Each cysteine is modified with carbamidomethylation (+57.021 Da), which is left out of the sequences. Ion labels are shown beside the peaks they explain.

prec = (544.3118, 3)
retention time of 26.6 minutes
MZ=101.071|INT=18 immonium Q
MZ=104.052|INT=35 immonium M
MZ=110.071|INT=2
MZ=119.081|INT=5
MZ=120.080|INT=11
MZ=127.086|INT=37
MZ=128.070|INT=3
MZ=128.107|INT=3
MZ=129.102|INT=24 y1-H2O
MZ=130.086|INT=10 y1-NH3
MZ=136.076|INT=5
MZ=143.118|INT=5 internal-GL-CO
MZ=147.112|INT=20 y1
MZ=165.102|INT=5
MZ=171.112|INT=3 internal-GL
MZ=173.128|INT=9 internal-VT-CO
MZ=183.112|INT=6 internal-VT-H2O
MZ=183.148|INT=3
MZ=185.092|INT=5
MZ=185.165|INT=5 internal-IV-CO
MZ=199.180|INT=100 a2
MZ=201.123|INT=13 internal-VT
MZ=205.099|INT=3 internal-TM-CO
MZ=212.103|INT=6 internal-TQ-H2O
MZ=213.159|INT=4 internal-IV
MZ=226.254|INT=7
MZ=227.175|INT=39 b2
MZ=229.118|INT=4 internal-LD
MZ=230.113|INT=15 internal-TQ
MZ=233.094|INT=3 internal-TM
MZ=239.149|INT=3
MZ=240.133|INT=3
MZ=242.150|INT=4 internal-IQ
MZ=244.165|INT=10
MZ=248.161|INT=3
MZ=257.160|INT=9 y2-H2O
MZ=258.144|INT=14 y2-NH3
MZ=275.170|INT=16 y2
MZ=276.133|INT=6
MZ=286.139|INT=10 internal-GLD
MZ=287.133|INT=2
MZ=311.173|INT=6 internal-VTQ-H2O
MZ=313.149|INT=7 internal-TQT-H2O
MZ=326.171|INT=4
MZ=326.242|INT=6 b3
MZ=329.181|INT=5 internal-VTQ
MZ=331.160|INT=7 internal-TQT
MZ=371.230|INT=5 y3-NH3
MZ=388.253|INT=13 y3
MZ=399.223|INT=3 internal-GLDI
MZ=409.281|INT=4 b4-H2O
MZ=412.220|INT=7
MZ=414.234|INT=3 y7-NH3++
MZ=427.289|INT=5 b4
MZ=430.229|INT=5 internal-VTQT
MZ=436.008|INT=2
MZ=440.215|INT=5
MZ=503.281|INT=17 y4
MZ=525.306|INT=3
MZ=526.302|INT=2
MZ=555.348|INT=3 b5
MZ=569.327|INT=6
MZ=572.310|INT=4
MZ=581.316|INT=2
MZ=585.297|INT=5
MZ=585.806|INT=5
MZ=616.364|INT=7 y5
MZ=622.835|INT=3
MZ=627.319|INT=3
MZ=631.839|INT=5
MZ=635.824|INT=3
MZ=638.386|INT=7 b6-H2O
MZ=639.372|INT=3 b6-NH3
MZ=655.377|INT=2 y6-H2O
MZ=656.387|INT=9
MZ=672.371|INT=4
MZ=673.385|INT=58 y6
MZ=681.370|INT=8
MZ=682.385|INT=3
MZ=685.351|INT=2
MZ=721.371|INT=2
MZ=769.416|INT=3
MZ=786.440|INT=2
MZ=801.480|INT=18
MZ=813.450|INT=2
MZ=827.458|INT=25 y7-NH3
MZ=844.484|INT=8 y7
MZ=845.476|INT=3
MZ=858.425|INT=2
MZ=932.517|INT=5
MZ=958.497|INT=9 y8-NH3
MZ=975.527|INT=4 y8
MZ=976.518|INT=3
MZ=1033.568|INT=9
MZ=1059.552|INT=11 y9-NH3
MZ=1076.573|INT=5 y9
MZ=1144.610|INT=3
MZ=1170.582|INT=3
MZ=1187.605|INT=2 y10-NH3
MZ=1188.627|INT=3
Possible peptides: {"LIVTQTMK[Carbamyl]GLDIQK": "90%"}
Formula: C71H127N19O22S
Monoisotopic mass: 1629.9124 Da
Precursor error: +0.7 ppm
Matched intensity: 70%
Measured neutral mass: 1629.914 Da
Order taken from the database: none

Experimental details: Digested with trypsin. MS used: Orbitrap Exploris 480.